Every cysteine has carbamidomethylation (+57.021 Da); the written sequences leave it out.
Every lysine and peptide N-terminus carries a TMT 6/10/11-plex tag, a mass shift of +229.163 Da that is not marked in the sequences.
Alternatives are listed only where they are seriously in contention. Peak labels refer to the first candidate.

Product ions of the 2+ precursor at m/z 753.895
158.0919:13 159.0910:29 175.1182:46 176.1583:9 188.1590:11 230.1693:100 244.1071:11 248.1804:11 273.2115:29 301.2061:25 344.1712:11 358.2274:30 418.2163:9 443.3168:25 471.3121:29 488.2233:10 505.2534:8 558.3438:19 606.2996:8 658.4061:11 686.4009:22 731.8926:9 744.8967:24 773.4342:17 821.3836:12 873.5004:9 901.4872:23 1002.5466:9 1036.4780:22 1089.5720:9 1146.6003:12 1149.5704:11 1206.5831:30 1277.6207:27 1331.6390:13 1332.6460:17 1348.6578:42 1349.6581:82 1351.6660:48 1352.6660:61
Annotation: 158.0919 [y1-NH3], 159.0910 [imm. W], 175.1182 [y1], 230.1693 [whole tag], 244.1071 [int(GW)], 273.2115 [a1], 301.2061 [b1], 344.1712 [y2-NH3], 358.2274 [b2], 418.2163 [y3], 443.3168 [a3], 471.3121 [b3], 488.2233 [y4-NH3], 505.2534 [y4], 558.3438 [b4], 606.2996 [y5], 658.4061 [a5], 686.4009 [b5], 744.8967 [parent-H2O^2], 773.4342 [b6], 821.3836 [y7], 873.5004 [a7], 901.4872 [b7], 1002.5466 [b8], 1036.4780 [y9], 1089.5720 [b9], 1146.6003 [b10], 1149.5704 [y10], 1206.5831 [y11]
Leading candidate: AGLSQSQTSGWR
Probability: 99%
Mods: only the fixed ones
Theoretical neutral mass: 1505.7789 Da
Intensity explained: 65%
Cleavages seen: 11 of 11
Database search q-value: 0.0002
Protein: Leucine-rich repeat neuronal protein 4 (Lrrn4, P59383)
Taxon: Mus musculus
Precursor neutral mass: 1505.775 Da
Order not shown by the fragments: none

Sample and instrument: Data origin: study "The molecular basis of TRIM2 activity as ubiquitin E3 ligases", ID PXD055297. The study covers Homo sapiens and Mus musculus. Experimental condition: method: TMT isobaric labelling, high pH reversed-phase fractionation, nanoLC-MS/MS DDA; fraction: fraction 10. enzyme=trypsin. Fragmentation mode: HCD.